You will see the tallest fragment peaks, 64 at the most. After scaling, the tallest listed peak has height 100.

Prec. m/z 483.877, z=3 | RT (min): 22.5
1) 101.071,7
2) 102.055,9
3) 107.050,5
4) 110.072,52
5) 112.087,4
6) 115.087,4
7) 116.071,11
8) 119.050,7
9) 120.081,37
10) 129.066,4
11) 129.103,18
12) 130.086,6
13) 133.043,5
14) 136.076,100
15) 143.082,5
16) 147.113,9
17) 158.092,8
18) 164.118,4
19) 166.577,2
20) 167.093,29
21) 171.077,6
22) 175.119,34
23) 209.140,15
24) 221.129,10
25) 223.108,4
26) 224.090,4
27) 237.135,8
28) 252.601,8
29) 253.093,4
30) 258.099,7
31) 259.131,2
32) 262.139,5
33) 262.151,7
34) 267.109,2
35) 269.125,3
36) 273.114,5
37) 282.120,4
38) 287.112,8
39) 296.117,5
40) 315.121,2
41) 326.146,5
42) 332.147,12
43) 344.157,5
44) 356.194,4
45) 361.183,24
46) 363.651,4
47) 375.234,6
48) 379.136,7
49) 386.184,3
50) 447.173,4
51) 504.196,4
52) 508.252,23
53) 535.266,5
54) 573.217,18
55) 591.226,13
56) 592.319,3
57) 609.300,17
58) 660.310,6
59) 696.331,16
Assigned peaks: 136.076 is imm Y, 110.072 is imm H, 120.081 is imm F, 175.119 is y1, 167.093 is a1, 361.183 is y3, 508.252 is y4, 573.217 is b5-H2O, 609.300 is y5, 696.331 is y6, 591.226 is b5, 332.147 is b2, 102.055 is imm E, 158.092 is y1-NH3, 287.112 is b5-H2O^2+, 252.601 is b4^2+, 296.117 is b5^2+, 344.157 is y3-NH3, 112.087 is imm R-NH3, 447.173 is b3, 253.093 is int(HD), 224.090 is b3^2+, 504.196 is b4, 166.577 is b2^2+
Best candidate: [+57.0215]-HHDGSYSTFGER
Confidence in the match: moderate
Alternatives: HH[+57.0215]DGSYSTFGER [very low]
The site of the modification is ambiguous.

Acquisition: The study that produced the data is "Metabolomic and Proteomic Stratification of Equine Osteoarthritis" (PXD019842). Sample source (organism): Equus caballus. Synovial fluid from horses with varying osteoarthritis severity was analysed by label-free proteomics, both native and after ProteoMiner depletion. The study aims to find protein markers that stratify osteoarthritis severity. Sample details: material: synovial fluid; extract: native (no depletion). Peptides were generated by digestion with trypsin. Instrument: Q Exactive.